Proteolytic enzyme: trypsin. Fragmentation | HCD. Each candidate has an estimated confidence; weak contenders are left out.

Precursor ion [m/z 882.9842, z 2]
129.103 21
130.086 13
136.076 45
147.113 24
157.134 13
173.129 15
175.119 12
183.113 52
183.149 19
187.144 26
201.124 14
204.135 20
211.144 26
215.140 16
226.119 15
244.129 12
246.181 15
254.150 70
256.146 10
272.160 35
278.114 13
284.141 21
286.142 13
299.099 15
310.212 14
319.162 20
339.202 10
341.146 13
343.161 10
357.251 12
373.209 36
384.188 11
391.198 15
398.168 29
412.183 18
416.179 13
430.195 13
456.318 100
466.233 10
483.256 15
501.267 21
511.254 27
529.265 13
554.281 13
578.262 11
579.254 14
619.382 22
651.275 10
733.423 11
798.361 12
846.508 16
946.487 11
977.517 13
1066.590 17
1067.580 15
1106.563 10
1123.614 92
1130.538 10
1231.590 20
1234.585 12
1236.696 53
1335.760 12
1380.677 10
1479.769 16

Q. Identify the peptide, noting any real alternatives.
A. IGDGSVIGGYLNYPLVK
Probability: 99%
Alternatives: none

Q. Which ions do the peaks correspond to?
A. y1-H2O at 129.103; y1-NH3 at 130.086; immonium Y at 136.076; y1 at 147.113; internal GSV-H2O at 226.119; internal GSV at 244.129; y2 at 246.181; internal GGY at 278.114; b3 at 286.142; internal PLV at 310.212; b4 at 343.161; internal YLN at 391.198; b5-H2O at 412.183; b5 at 430.195; y4 at 456.318; a6 at 501.267; b6-H2O at 511.254; b6 at 529.265; y5 at 619.382; y6 at 733.423; y7 at 846.508; y9 at 1066.590; y10 at 1123.614; y11 at 1236.696; y12 at 1335.760

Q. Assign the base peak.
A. m/z 456.318: y4, the last 4 residues (PLVK), charge 1+.

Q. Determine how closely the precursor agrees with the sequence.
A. Theoretical m/z 882.9802; mass error +4.6 ppm.